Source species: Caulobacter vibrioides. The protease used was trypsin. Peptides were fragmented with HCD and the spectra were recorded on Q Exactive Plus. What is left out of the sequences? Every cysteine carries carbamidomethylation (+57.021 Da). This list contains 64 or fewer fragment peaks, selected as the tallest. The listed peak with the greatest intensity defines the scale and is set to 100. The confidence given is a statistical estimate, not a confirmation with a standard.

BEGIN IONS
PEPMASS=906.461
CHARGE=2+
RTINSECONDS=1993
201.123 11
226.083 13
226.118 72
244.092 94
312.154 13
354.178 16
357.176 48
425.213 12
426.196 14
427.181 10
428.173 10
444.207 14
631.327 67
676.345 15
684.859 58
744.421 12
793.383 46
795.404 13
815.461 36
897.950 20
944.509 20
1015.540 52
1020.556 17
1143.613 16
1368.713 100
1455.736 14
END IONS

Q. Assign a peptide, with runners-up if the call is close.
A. QDISPQQAEALNEQLK
Conf.: 99%

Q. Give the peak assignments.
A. y6 at 744.42 | y7 at 815.46 | y8 at 944.51 | y9 at 1015.54 | y12 at 1368.71 | y12^2+ at 684.86 | y13 at 1455.74 | b2 at 244.09 | b3 at 357.18 | b4 at 444.21 | y12-NH3^2+ at 676.35 | b2-H2O at 226.08 | b4-H2O at 426.20 | b4-NH3 at 427.18 | precursor-NH3^2+ at 897.95 | int(IS) at 201.12 | int(PQ) at 226.12 | int(PQQ) at 354.18 | int(PQQA) at 425.21

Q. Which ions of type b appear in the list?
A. b2, b3 and b4.

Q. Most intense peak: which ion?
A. Identity of m/z 1368.713: y12 - the last 12 residues (PQQAEALNEQLK), charge 1+.